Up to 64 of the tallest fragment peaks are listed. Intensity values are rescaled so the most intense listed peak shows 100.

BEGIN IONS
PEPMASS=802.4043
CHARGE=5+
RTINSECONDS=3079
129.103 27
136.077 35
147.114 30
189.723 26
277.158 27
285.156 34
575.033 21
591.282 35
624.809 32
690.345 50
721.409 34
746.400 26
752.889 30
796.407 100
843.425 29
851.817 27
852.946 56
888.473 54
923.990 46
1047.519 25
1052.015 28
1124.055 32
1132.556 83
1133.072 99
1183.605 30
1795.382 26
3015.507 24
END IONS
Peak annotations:
147.114	y1 +K
721.409	y5
752.889	y12++
796.407	y13++ +S
852.946	y14++ +L
888.473	y15++ +A
923.990	y16++ +A
1132.556	y21++
1795.382	y35++
277.158	b2 +IY
591.282	b6
690.345	b7 +V
129.103	y1-H2O
1124.055	y21-NH3++
285.156	int. VNA
136.077	Y immonium
Putative peptide: IYAAGDVTGGSQQIVNAVGDGSTAALSAFEDIAHPYWKK
Estimated confidence: fairly high, 90%
Modifications: none; Calculated monoisotopic mass: 4006.9701 Da; Mass error: +3.7 ppm; Matched intensity: 66%; Bond coverage: 12 of 38; Neutral mass: 4006.985 Da; Order not fixed by the main ion series: I1-Y2, G5-D6, T8-V18, G19-T23, A28-H34, P35-K38

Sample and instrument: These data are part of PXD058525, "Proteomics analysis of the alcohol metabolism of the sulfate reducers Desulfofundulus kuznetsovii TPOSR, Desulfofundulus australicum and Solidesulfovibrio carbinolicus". Experimental condition: material: cells; genotype: wild type; treatment: electron donor: methanol; dose: 20 mM; medium: sulfate basal medium with cobalt and vitamin B12; time: mid-exponential phase. The enzyme used for digestion was trypsin. MS/MS on Orbitrap Exploris 480, fragmentation by HCD.